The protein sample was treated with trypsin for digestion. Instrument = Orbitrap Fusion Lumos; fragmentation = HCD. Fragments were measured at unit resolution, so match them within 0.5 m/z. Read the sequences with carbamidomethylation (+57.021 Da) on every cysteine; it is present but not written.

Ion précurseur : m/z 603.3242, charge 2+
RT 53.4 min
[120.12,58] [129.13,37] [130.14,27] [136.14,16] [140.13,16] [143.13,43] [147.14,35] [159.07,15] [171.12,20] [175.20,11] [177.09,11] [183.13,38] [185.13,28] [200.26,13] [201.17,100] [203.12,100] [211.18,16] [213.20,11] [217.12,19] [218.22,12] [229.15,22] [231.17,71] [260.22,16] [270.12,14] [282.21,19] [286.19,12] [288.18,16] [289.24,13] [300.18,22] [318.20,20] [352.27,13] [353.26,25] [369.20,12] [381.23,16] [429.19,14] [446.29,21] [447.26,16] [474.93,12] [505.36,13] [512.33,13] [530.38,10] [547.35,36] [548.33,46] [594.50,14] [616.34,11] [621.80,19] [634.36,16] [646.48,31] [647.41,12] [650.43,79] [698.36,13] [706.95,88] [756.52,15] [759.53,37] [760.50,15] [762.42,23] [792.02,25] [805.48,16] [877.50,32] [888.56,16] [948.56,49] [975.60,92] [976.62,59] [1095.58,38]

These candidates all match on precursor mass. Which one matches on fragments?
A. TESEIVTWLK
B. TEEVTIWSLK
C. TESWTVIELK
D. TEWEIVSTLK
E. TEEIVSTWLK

Which one? A, TESEIVTWLK. Matched fragment ions of the b and y series: 11 for A, 5 for B, 6 for C, 5 for D and 8 for E.

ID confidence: 0.99
Peaks accounted for: y1+ +K 147.14, y2+ +L 260.22, y3+ +W 446.29, y4+ +T 547.35, y5+ +V 646.48, y6+ +I 759.53, y7+ +E 888.56, y8+ +S 975.60, b2+ +TE 231.17, b3+ +S 318.20, b4+ +E 447.26, y1-H2O+ 129.13, y4-NH3+ 530.38, b2-H2O+ 213.20, b3-H2O+ 300.18, b4-H2O+ 429.19, a2+ 203.12, prec-H2O++ 594.50, Imm-W 159.07, y5+ M+1 647.41, y8+ M+1 976.62